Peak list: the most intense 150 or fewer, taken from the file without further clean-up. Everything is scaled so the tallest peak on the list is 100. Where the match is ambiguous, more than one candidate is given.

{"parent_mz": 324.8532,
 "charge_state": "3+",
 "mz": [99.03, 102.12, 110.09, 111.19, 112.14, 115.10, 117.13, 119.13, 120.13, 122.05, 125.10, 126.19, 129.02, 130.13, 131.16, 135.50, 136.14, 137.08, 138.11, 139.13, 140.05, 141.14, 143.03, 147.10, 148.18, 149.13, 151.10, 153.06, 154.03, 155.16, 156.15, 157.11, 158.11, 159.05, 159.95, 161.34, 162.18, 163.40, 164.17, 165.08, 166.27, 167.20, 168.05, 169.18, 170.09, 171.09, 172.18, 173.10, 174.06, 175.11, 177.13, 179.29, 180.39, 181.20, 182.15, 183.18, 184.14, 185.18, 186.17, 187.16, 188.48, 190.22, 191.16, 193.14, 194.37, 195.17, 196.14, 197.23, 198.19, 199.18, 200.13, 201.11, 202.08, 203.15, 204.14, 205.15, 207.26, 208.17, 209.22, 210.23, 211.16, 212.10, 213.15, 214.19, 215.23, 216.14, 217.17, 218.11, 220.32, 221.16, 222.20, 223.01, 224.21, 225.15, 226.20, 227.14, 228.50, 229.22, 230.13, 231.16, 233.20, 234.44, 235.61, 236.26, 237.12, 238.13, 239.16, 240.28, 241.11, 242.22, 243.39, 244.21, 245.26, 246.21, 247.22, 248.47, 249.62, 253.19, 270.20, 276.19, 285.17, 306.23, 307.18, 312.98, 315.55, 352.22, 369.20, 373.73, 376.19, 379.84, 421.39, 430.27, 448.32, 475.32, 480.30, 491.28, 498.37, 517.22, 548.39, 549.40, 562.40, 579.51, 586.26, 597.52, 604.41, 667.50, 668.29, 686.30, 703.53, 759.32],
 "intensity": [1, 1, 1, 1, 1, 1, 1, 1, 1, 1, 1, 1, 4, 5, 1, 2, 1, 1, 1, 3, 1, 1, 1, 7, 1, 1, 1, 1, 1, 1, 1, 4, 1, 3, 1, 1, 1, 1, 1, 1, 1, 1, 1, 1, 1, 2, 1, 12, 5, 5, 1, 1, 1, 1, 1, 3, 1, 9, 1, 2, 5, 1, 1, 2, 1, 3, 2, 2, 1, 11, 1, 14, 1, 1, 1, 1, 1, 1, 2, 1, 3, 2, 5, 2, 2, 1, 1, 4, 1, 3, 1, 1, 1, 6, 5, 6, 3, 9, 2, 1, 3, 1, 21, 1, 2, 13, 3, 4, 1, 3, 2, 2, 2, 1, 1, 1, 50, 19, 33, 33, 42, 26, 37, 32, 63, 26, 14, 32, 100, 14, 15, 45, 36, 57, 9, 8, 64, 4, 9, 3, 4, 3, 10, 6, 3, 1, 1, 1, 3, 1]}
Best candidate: LRVEVNDK (prob. 99%)
Mods: none
Molecular formula: C41H73N13O14
Monoisotopic mass: 971.5400 Da
Explained intensity: 46%
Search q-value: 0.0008
From protein: PTS system glucose-specific EIICBA component (ptsG, A6QDH3)
Species: Staphylococcus aureus
Observed mass: 971.538 Da
Order taken from the database: N6-D7
Ion assignments: 147.10 y1; 376.19 y3; 475.32 y4; 238.13 y4++; 604.41 y5; 430.27 y7++; 270.20 b2; 369.20 b3; 185.18 b3++; 498.37 b4; 249.62 b4++; 597.52 b5; 130.13 y1-NH3; 229.22 y4-H2O++; 586.26 y5-H2O; 421.39 y7-H2O++; 253.19 b2-NH3; 480.30 b4-H2O; 242.22 a2; 352.22 y6++ or b3-NH3

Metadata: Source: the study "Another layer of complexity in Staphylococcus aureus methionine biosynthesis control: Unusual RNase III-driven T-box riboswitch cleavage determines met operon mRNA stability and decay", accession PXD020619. The sample comes from Staphylococcus aureus subsp. aureus str. Newman. Recorded for this sample: strain: Newman; material: cells; medium: chemically defined medium without methionine; treatment: methionine addition after methionine deprivation; dose: 10 mM methionine. Proteolytic enzyme: trypsin. Expect fragment mass errors of up to 0.5 m/z.